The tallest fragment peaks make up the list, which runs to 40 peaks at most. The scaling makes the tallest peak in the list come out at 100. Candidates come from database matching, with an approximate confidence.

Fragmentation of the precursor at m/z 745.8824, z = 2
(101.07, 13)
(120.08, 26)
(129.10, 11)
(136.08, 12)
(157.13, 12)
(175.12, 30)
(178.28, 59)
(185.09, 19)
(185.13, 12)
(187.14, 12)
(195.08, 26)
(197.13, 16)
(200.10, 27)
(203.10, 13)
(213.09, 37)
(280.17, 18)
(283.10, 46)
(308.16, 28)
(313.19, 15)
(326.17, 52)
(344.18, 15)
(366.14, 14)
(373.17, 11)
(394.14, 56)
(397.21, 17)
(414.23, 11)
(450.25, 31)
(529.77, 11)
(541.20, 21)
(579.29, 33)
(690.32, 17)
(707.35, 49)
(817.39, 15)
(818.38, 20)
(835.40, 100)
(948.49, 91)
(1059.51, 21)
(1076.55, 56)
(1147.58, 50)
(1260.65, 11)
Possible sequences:
1. ETLAQLQQEFQR - firm
Modifications: none
Molecular formula: C64H103N19O22
Theoretical neutral mass: 1489.7525 Da
Bonds covered: 8 of 11
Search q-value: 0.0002
Order not shown by the fragments: E1-L3, F10-Q11
Annotated peaks:
m/z 101.07: imm Q
m/z 120.08: imm F
m/z 157.13: int(LA-CO)
m/z 175.12: y1
m/z 185.13: int(LA)
m/z 200.10: int(AQ)
m/z 203.10: a2
m/z 213.09: b2-H2O
m/z 313.19: int(LAQ)
m/z 326.17: b3-H2O
m/z 344.18: b3
m/z 397.21: b4-H2O
m/z 414.23: int(TLAQ)
m/z 450.25: y3
m/z 529.77: y8-H2O++
m/z 579.29: y4
m/z 690.32: y5-NH3
m/z 707.35: y5
m/z 817.39: y6-H2O
m/z 818.38: y6-NH3
m/z 835.40: y6
m/z 948.49: y7
m/z 1059.51: y8-NH3
m/z 1076.55: y8
m/z 1147.58: y9

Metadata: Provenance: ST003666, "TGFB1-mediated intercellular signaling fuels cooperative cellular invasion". Source organism: Homo sapiens. Experimental condition: material: conditioned medium; strain: follower subpopulation. Proteins were digested with trypsin. Instrument: Thermo Orbitrap Fusion Lumos Tribrid, HCD.